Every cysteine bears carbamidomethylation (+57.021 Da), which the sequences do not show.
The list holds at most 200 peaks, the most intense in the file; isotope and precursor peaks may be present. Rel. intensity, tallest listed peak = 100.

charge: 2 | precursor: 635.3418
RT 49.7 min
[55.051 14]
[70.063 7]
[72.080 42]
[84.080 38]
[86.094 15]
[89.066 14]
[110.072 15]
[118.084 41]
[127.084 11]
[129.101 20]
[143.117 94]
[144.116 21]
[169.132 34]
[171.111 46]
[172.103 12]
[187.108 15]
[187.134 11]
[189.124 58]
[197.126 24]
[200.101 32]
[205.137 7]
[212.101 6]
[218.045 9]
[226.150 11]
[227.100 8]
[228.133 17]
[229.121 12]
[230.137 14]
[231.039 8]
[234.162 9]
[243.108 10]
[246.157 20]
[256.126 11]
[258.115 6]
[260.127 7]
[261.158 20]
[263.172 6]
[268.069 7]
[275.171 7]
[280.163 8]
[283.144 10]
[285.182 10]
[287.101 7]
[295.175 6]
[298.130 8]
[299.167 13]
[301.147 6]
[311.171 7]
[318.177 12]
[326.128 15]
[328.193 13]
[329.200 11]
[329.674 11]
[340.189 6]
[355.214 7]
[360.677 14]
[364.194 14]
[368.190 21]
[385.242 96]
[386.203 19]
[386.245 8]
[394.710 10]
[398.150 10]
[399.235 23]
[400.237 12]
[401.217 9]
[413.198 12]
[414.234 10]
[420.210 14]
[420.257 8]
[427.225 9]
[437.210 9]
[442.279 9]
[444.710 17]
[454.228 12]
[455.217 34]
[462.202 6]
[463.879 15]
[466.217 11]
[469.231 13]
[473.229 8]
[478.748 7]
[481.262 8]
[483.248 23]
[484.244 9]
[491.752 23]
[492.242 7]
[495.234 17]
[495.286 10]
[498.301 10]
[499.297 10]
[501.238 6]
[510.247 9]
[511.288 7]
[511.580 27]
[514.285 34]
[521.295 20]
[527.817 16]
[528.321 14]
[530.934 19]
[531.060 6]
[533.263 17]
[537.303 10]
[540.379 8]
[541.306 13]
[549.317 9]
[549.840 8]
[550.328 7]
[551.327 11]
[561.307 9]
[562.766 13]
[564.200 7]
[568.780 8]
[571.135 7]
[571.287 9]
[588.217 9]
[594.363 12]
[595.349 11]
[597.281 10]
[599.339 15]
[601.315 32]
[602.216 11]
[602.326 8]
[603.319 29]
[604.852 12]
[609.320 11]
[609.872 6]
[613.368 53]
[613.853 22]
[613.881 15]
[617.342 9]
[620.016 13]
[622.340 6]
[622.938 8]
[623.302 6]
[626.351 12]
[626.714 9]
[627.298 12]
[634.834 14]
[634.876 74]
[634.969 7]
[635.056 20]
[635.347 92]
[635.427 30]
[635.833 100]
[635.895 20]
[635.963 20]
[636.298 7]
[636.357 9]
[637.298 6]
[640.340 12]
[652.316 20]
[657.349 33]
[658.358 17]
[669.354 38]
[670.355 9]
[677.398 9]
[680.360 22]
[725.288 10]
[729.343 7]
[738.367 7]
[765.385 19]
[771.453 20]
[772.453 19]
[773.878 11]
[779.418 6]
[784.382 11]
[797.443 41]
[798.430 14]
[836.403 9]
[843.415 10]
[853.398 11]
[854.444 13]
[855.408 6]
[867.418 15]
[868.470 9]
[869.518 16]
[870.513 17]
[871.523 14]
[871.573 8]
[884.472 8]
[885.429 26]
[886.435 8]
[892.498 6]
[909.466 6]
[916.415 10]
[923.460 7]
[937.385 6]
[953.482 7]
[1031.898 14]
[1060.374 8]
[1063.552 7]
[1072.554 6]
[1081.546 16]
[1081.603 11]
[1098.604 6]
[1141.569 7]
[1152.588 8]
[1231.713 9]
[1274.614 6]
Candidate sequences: {"AQVSSPVSEPVAV": "99%"}
Molecular formula: C55H92N14O20
Theoretical neutral mass: 1268.6612 Da
Error: +6.2 ppm
Matched intensity: 24%
Cleavages seen: 9 of 12
Observed mass: 1268.669 Da
Annotation: 118.084: y1+ | 189.124: y2+ | 385.242: y4+ | 514.285: y5+ | 601.315: y6+ | 797.443: y8+ | 884.472: y9+ | 200.101: b2+ | 299.167: b3+ | 386.203: b4+ | 473.229: b5+ | 669.354: b7+ | 885.429: b9+ | 1081.546: b11+ | 1152.588: b12+ | 171.111: y2-H2O+ | 779.418: y8-H2O+ | 953.482: y10-H2O+ | 368.190: b4-H2O+ | 455.217: b5-H2O+ | 652.316: b7-NH3+ | 738.367: b8-H2O+ | 867.418: b9-H2O+ | 1063.552: b11-H2O+ | 413.198: internal PVSE | 609.320: internal PVSEPV | 70.063: P immonium | 72.080: V immonium | 386.245: y4+ isotope | 670.355: b7+ isotope | 886.435: b9+ isotope

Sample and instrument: The sample material stems from Morus alba. Lyophilized cells washed, phenol protein extraction, methanol/ammonium acetate precipitation, trypsin digestion, C18 cleanup; Agilent 1290 UHPLC with AdvanceBio Peptide mapping column, 3-40% ACN gradient, 6550 iFunnel Q-TOF, Auto MS/MS top 20, label-free. The sample: material: suspension culture cells; extract: total protein, phenol extraction, tryptic digest. Protein digestion was performed with trypsin. Mass spectrometer 6550 iFunnel Q-TOF LC/MS, fragmentation CID.